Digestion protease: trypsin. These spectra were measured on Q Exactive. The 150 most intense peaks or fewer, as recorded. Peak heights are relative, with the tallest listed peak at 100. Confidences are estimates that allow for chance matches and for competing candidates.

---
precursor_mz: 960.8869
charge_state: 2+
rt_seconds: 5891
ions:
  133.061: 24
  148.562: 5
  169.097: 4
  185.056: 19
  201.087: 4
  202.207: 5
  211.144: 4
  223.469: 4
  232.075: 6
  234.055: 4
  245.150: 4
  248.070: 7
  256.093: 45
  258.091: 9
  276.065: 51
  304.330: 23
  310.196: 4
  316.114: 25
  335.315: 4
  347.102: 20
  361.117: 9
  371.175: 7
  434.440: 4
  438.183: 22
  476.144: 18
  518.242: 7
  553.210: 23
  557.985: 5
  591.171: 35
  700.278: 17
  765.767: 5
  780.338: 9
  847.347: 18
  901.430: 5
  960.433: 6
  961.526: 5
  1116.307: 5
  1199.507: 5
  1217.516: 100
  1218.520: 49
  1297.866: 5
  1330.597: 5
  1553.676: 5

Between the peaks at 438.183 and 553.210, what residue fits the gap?
Observed 115.027, residue mass 115.027, matched to aspartate (D).

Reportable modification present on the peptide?
Yes, as follows: carbamidomethylation on C2, carbamidomethylation on C8 and carbamidomethylation on C13.

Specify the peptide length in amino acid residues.
Its length is 15 residues.

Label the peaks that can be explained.
y9 = 1217.52 | b2 = 276.07 | y9 isotope = 1218.52 | b5 = 591.17 | int. AED = 316.11 | y4 = 553.21 | y3 = 438.18 | b3 = 347.10 | y6 = 847.35 | b4 = 476.14 | y5 = 700.28 | int. C[Carbamidomethyl]AE = 361.12 | int. PC[Carbamidomethyl] = 258.09 | int. PC[Carbamidomethyl]LFFD = 780.34 | int. PC[Carbamidomethyl]LF = 518.24 | a2 = 248.07 | int. IPC[Carbamidomethyl] = 371.18 | int. C[Carbamidomethyl]A = 232.08 | y10 = 1330.60 | y9-H2O = 1199.51 | int. AE = 201.09 | int. IP = 211.14

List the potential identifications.
DC[Carbamidomethyl]AEDIPC[Carbamidomethyl]LFFDC[Carbamidomethyl]MK, almost certain, 99%

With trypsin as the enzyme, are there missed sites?
There are none.

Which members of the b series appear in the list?
b2, b3, b4 and b5.

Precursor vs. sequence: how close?
The error is +1.6 ppm, given a calculated m/z of 960.8854.